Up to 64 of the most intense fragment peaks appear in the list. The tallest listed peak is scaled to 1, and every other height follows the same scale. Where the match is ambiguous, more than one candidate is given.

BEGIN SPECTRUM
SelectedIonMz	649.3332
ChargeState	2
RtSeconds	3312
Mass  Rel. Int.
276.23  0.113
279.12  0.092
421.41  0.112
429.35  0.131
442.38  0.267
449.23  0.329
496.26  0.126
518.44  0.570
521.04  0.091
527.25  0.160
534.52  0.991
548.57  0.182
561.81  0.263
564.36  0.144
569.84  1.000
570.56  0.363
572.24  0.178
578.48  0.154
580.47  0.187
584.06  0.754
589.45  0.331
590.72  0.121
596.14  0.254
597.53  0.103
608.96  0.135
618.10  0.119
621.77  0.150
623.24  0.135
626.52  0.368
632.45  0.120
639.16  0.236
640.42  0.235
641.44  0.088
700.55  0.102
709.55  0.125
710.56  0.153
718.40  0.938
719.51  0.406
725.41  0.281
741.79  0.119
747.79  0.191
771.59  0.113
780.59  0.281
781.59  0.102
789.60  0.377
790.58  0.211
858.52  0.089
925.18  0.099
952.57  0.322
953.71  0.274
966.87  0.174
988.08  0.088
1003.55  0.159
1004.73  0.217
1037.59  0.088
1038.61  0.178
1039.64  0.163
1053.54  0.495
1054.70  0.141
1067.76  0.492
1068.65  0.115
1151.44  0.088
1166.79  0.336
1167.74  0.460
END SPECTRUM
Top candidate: FKEIAEAYDVL (prob. 99%)
Mods: none; Calculated monoisotopic mass: 1296.6602 Da; Precursor mass error: -6.4 ppm; Share of listed intensity explained: 44%; Bonds covered: 8 of 10; Observed mass: 1296.652 Da; Peptide ends: one end was not made by the enzyme
Ions assigned: 276.23 = b2, 518.44 = b4, 534.52 = b9++, 580.47 = y5, 584.06 = b10++, 589.45 = b5, 640.42 = precursor-H2O++, 700.55 = b6-H2O, 709.55 = y6, 718.40 = b6, 719.51 = b6 M+1, 771.59 = b7-H2O, 780.59 = y7, 781.59 = y7 M+1, 789.60 = b7, 790.58 = b7 M+1, 952.57 = b8, 1067.76 = b9, 1068.65 = b9 M+1, 1166.79 = b10

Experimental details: Sample source (organism): Homo sapiens. For digestion, trypsin was used. How were the spectra acquired? On LTQ Orbitrap Velos, using CID. Fragment m/z values are accurate only to about 0.5.